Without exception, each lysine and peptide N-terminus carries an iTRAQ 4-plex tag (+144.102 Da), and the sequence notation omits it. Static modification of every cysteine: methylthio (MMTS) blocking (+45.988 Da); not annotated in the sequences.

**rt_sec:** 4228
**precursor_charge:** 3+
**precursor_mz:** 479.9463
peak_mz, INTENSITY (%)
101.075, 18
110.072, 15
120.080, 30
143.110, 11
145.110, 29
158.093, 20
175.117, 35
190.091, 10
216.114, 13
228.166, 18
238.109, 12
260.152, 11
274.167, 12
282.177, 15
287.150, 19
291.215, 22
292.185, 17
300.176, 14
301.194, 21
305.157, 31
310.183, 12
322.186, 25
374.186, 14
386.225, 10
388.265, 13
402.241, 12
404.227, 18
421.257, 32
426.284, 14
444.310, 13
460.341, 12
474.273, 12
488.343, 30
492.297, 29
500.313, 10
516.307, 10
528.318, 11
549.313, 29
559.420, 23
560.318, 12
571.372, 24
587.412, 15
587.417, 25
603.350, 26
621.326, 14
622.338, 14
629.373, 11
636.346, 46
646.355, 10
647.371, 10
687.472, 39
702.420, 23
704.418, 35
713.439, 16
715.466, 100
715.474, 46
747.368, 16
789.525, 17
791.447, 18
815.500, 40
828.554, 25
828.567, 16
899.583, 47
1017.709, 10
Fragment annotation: 120.080 is immonium F, 145.110 is intact tag, 158.093 is y1-NH3, 175.117 is y1, 305.157 is y2-NH3, 322.186 is y2, 404.227 is y3-NH3, 421.257 is y3, 474.273 is p-NH3+++, 492.297 is y4, 621.326 is y5, 704.418 is b4, 791.447 is y7
Best candidate: KETGLEAVFR (99%)
PTMs: only the fixed ones
Calculated mass: 1436.8231 Da
Explained intensity: 24%
Cleavages seen: 7 of 9
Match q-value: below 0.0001
From protein: DNA-directed RNA polymerase subunit beta (rpoB, B5ELX2)
Protein's organism: Acidithiobacillus ferrooxidans
Neutral mass: 1436.817 Da
Order taken from the database: K1-T3

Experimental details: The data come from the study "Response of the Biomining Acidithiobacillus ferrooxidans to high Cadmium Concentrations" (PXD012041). Species: Acidithiobacillus ferrooxidans ATCC 53993. Experimental condition: strain: ATCC 53993; material: cells; itraq mix: control (114), adapted to 100 mM CdSO4 (115), 60 min shock in 75 mM CdSO4 (116). Digested with trypsin. The experiment used TripleTOF 5600 as its mass spectrometer.